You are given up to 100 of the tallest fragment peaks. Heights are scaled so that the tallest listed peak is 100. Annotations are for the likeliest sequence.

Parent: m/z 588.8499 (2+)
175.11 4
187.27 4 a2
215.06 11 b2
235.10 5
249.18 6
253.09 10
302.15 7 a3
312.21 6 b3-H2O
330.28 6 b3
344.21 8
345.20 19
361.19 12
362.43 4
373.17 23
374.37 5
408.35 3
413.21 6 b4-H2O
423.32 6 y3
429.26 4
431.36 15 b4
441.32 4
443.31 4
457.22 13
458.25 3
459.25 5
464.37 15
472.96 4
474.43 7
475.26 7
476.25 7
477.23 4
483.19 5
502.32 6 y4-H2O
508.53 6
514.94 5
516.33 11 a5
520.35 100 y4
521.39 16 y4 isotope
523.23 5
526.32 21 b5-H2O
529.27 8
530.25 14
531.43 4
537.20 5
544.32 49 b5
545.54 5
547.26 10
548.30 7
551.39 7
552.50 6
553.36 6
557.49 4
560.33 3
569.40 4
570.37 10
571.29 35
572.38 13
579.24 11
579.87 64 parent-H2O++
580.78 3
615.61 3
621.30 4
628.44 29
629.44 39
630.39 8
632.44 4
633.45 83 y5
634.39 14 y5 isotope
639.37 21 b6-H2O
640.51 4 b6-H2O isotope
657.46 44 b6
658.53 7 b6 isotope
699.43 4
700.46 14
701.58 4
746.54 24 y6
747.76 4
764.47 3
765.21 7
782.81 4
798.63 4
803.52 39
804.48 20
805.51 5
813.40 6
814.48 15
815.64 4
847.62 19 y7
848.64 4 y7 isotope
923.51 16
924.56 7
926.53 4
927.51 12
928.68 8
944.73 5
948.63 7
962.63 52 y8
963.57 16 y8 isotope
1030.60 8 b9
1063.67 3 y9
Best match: LTDTLIPYLK [very strong, 99%]
Modified residues: none | Elemental formula: C56H93N11O16 | Bond coverage: 8 of 9 | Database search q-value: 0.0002 | Protein match: Uroporphyrinogen decarboxylase (hemE, Q1D1F0) | Location: 179-188 | Organism: Myxococcus xanthus | Neutral mass: 1175.685 Da | Order taken from the database: Y8-L9

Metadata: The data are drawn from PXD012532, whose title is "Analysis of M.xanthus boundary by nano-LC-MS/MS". The sample analysed here came from Myxococcus xanthus DK 1622. The sample: strain: DK1622; material: colony cells from interaction zone; medium: CTT agar (1.5%); pairing: wild type with wild type (non-boundary); genotype: wild type. Digestion was done with trypsin. For these measurements the instrument was LTQ Orbitrap Velos and fragmentation was done by CID. Fragment m/z values are accurate only to about 0.5.